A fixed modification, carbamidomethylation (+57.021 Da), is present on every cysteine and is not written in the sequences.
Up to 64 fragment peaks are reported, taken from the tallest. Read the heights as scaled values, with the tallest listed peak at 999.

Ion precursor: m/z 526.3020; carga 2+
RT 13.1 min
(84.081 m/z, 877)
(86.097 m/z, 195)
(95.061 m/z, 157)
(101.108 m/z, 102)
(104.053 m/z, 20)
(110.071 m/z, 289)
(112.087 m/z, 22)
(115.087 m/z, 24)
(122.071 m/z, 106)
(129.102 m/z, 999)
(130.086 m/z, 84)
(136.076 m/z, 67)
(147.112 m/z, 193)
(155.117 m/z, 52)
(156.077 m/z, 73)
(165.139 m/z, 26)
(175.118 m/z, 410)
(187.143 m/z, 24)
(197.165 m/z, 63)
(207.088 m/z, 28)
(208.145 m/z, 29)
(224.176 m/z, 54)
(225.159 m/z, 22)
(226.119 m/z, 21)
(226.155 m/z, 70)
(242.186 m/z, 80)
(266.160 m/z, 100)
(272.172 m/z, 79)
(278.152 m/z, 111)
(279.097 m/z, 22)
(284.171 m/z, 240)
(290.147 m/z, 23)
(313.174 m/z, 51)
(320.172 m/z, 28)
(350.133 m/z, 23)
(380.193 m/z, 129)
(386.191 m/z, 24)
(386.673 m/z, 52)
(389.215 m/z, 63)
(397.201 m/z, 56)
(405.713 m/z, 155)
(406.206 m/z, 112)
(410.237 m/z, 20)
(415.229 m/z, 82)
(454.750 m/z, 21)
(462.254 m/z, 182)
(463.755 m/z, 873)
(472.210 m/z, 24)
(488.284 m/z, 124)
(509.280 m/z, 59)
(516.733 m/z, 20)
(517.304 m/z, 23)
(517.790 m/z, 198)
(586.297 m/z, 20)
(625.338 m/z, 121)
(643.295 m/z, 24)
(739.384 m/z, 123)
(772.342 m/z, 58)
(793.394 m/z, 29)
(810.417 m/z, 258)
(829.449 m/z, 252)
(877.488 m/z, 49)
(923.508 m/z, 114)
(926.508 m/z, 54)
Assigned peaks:
- 84.08: imm K-NH3
- 86.10: imm L/I
- 101.11: a1
- 110.07: imm H
- 112.09: imm R-NH3
- 175.12: y1
- 224.18: b2-H2O
- 225.16: b2-NH3
- 242.19: b2
- 290.15: y2
- 313.17: y5 2+
- 389.22: y3
- 397.20: y7-NH3 2+
- 405.71: y7 2+
- 410.24: b4-NH3
- 462.25: y8 2+
- 488.28: y4
- 517.30: prec-H2O 2+
- 517.79: prec-NH3 2+
- 625.34: y5
- 739.38: y6
- 793.39: y7-NH3
- 810.42: y7
- 877.49: b8
- 923.51: y8
Best hit: KLANHVVDR
Est. probability: 99%
Elemental formula: C45H78N16O13 | Monoisotopic mass: 1050.5934 Da | Mass error: -3.8 ppm | Matched intensity: 45% | Bond coverage: 8 of 8 | Observed mass: 1050.589 Da

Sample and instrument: The sample derives from Homo sapiens. Sample conditions: strain: K562; treatment: none (nuclear proteome); extract: nuclear extract, FASP digest; method: label-free, SAX fractionation; fraction: SAX pH 11. The enzyme used for digestion was trypsin. These are HCD spectra.